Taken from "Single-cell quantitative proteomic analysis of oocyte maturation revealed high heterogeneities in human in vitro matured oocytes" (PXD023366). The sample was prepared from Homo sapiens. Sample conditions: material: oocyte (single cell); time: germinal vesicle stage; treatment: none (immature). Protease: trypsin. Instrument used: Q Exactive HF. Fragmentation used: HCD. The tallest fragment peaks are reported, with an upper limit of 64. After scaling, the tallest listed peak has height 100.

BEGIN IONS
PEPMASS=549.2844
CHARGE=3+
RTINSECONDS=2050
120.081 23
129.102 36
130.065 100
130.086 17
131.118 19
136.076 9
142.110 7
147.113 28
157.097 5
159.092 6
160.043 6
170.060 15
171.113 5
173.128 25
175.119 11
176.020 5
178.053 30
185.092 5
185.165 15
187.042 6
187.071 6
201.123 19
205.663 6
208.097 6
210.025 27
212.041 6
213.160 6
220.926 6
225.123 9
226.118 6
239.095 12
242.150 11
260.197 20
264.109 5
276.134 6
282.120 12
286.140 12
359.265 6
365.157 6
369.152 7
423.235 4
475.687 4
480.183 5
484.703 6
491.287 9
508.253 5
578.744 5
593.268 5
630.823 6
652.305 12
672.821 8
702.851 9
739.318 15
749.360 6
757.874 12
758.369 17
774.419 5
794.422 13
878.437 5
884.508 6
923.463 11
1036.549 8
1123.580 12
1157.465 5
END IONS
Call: IQSGHSLEGCFQVIK
Conf.: secure
Calculated mass: 1644.8294 Da
Mass error: +1.2 ppm
Cleavages seen: 9 of 14
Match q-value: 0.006
From protein: Ubiquitin-like modifier-activating enzyme 6 (UBA6, A0AVT1)
Location: 673-687
Species: Homo sapiens
Stretches of unproven order: I1-Q2, S3-G4, G9-Q12
Interpreted peaks: 120.081 [imm F], 129.102 [y1-H2O+], 130.086 [y1-NH3+], 147.113 [y1+], 225.123 [b2-NH3+], 242.150 [b2+], 260.197 [y2+], 264.109 [SGH-H2O internal], 282.120 [SGH internal], 359.265 [y3+], 369.152 [SGHS internal], 593.268 [b6-NH3+], 630.823 [y11++], 702.851 [y13++], 757.874 [y14-H2O++], 758.369 [y14-NH3++], 794.422 [y7+], 923.463 [y8+], 1036.549 [y9+], 1123.580 [y10+]